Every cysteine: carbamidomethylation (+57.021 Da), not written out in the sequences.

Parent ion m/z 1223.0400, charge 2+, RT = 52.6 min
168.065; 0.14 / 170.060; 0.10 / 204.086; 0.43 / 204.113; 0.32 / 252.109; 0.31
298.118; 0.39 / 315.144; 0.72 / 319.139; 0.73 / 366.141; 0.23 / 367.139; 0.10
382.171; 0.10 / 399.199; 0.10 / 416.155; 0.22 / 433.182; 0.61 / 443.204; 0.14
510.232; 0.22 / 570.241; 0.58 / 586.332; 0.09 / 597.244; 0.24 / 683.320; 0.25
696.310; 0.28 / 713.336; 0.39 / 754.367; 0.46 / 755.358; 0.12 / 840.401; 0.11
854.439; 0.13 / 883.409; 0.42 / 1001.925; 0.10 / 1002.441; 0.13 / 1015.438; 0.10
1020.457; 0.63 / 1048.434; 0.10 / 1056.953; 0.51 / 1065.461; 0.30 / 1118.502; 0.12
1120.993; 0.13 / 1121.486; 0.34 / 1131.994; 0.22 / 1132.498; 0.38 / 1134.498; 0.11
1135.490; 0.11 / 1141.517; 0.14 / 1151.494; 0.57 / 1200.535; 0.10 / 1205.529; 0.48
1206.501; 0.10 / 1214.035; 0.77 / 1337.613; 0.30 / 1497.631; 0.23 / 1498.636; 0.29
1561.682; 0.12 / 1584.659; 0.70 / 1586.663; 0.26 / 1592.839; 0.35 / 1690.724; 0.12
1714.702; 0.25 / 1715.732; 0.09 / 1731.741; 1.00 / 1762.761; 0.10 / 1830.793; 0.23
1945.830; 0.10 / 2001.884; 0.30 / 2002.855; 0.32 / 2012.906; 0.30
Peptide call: WQQGNVFSCSVMHEALHNHY selected as M+1 (confidence 90%)
Chemical formula: C107H150N32O31S2
Intensity explained: 73%
Bond coverage: 16 of 19
Stretches of unproven order: W1-Q2, G4-N5, S10-V11
Peak labels: 252.11 [internal-HN], 298.12 [b(2)-NH3], 315.14 [b(2)], 319.14 [y(2)], 399.20 [internal-QGNV], 416.16 [y(3)-NH3], 433.18 [y(3)], 443.20 [b(3)], 570.24 [y(4)], 597.24 [b(5)-NH3], 683.32 [y(5)], 696.31 [b(6)-NH3], 713.34 [b(6)], 754.37 [y(6)], 883.41 [y(7)], 1002.44 [y(8)-H2O], 1020.46 [y(8)], 1056.95 [y(18)-NH3^2], 1065.46 [y(18)^2], 1120.99 [y(19)-NH3^2], 1121.49 [y(19)-NH3^2+i], 1131.99 [b(19)^2], 1132.50 [b(19)^2+i], 1134.50 [y(9)-NH3], 1151.49 [y(9)], 1214.04 [p-NH3^2], 1337.61 [y(11)], 1497.63 [y(12)], 1498.64 [y(12)+i], 1561.68 [b(13)], 1584.66 [y(13)], 1690.72 [b(14)], 1714.70 [y(14)-NH3], 1731.74 [y(14)], 1830.79 [y(15)], 2001.88 [y(17)]

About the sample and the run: Sampled organism(s): Homo sapiens. Conditions of this sample: material: serum antibodies; clinical group: pemphigus; extract: desmoglein affinity column unbound fraction; method: LC-MS/MS, Q Exactive Plus. Spectra were acquired by HCD fragmentation.